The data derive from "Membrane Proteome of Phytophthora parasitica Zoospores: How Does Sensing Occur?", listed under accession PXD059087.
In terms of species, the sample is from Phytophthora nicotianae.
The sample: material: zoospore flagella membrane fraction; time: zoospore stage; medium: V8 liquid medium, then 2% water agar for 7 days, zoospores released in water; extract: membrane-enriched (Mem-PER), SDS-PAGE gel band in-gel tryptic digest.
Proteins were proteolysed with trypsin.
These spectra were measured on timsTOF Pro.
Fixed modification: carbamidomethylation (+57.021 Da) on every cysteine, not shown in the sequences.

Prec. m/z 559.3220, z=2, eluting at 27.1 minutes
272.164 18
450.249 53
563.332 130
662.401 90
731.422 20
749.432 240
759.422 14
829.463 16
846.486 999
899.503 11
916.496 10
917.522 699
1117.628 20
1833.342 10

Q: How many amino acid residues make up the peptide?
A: 10 residues in total.

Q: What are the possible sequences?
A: TVAPSVLFQR
Estimated probability: 99%

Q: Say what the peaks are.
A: 272.164 is b3+, 450.249 is y3+, 563.332 is y4+, 662.401 is y5+, 731.422 is y6-H2O+, 749.432 is y6+, 829.463 is y7-NH3+, 846.486 is y7+, 917.522 is y8+

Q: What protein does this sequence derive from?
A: MARVEL domain-containing protein (L915_10788, W2GPH2), residues 149 to 158; it is shared, with other genes numbering 4.